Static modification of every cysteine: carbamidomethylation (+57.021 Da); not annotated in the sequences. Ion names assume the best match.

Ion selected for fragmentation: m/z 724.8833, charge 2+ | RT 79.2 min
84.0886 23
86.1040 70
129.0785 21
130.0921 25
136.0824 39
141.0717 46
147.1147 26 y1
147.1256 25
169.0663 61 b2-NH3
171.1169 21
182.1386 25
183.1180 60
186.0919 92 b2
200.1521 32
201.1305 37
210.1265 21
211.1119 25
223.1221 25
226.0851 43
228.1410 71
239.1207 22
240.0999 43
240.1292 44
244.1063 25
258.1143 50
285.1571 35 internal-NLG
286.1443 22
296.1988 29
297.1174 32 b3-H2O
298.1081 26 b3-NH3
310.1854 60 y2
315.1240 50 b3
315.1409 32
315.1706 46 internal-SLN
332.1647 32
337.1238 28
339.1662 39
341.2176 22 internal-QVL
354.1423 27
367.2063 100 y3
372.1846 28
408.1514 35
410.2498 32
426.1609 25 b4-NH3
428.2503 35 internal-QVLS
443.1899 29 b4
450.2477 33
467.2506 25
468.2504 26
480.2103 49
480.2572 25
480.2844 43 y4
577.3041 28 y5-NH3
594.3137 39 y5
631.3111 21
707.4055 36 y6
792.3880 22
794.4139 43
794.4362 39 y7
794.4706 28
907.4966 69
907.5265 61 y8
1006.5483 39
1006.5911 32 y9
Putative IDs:
* ANEQVLSLNLGYK | confident
Mods: none | Molecular formula: C64H105N17O21 | Monoisotopic mass: 1447.7671 Da | Error: -10.4 ppm | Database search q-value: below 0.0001 | Neutral mass: 1447.752 Da

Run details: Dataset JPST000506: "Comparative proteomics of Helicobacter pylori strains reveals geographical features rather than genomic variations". Recorded for this sample: organism: Helicobacter pylori. Digest: trypsin.